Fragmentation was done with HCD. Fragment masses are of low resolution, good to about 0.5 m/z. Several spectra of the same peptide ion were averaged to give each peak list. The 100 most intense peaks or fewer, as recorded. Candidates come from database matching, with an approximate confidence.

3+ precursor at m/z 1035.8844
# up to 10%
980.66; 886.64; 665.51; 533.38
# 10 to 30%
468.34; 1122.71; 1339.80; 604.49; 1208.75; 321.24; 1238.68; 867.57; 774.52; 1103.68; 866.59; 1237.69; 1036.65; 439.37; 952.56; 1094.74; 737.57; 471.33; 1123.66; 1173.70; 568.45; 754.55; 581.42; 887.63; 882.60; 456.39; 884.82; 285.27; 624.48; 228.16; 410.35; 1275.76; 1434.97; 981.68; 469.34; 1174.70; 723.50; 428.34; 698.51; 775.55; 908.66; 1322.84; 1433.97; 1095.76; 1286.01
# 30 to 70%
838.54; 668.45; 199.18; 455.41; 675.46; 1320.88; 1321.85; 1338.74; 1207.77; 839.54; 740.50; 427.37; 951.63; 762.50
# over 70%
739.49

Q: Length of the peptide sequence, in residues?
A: It has 29 residues.

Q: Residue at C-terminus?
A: K = lysine.

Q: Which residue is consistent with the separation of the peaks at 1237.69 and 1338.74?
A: A gap of 101.05 fits threonine (T), residue mass 101.05.

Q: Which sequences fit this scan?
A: ILDILEGKPDLIIGNYTDGNLVASLM(ox)SSK
Conf.: high, 99%
Lower-ranked matches: none found

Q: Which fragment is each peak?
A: a2 at 199.18; y3 at 321.24; a4 at 427.37; b4 at 455.41; b4 isotope at 456.39; y4 at 468.34; y10^2+ at 533.38; b5 at 568.45; y5 at 581.42; b11^2+ at 604.49; y6 at 668.45; y7 at 739.49; y7 isotope at 740.50; b7 at 754.55; y8 at 838.54; y8 isotope at 839.54; b8 at 882.60; y9 at 951.63; y9 isotope at 952.56; b10 at 1094.74; b10 isotope at 1095.76; y21-H2O^2+ at 1103.68; y11 at 1122.71; y11 isotope at 1123.66; b11 at 1207.77; b11 isotope at 1208.75; y12 at 1237.69; b12 at 1320.88; b12 isotope at 1321.85; y13 at 1338.74; y13 isotope at 1339.80; b13 at 1433.97